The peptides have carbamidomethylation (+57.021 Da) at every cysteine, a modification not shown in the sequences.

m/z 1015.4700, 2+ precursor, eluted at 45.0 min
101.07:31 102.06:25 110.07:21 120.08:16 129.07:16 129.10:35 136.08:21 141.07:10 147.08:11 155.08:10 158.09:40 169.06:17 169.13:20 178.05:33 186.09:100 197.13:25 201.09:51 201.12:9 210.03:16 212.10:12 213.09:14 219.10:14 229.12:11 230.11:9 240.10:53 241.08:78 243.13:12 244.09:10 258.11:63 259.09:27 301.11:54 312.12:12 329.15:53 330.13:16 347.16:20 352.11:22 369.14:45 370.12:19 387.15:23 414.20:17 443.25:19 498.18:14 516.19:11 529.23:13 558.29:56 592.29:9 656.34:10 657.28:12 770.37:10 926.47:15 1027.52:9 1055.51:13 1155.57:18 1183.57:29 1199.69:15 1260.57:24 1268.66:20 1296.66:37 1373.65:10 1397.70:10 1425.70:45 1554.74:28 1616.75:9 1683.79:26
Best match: NADLDQLREQLEEEQEA [50%]; alternatively NADLDQIREQLEEEQEA [50%]
Peak identities, assuming the first:
101.07 31 Q immonium
102.06 25 E immonium
110.07 21 unknown
120.08 16 unknown
129.07 16 unknown
129.10 35 unknown
136.08 21 unknown
141.07 10 unknown
147.08 11 unknown
155.08 10 unknown
158.09 40 a2
169.06 17 b2-NH3
169.13 20 unknown
178.05 33 unknown
186.09 100 b2
197.13 25 unknown
201.09 51 y2-H2O
201.12 9 int. DL-CO
210.03 16 unknown
212.10 12 unknown
213.09 14 unknown
219.10 14 y2
229.12 11 int. DL
230.11 9 int. EQ-CO
240.10 53 int. EQ-H2O
241.08 78 int. EE-H2O
243.13 12 int. LE
244.09 10 int. DQ
258.11 63 int. EQ
259.09 27 int. EE
301.11 54 b3
312.12 12 unknown
329.15 53 y3-H2O
330.13 16 y3-NH3
347.16 20 y3
352.11 22 unknown
369.14 45 int. EEQ-H2O
370.12 19 unknown
387.15 23 int. EEQ
414.20 17 b4
443.25 19 unknown
498.18 14 unknown
516.19 11 int. EEEQ
529.23 13 b5
558.29 56 unknown
592.29 9 b10^2+
656.34 10 unknown
657.28 12 b6
770.37 10 b7
926.47 15 b8
1027.52 9 a9
1055.51 13 b9
1155.57 18 a10
1183.57 29 b10
1199.69 15 unknown
1260.57 24 y10
1268.66 20 a11
1296.66 37 b11
1373.65 10 y11
1397.70 10 a12
1425.70 45 b12
1554.74 28 b13
1616.75 9 y13
1683.79 26 b14

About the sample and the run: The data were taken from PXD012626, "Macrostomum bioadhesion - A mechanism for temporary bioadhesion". Sample organism: Macrostomum lignano. Sample details: strain: DV1; material: tail tissue; extract: deglycosylated. Protein cleavage by Lys-N. These are HCD spectra acquired on Q Exactive.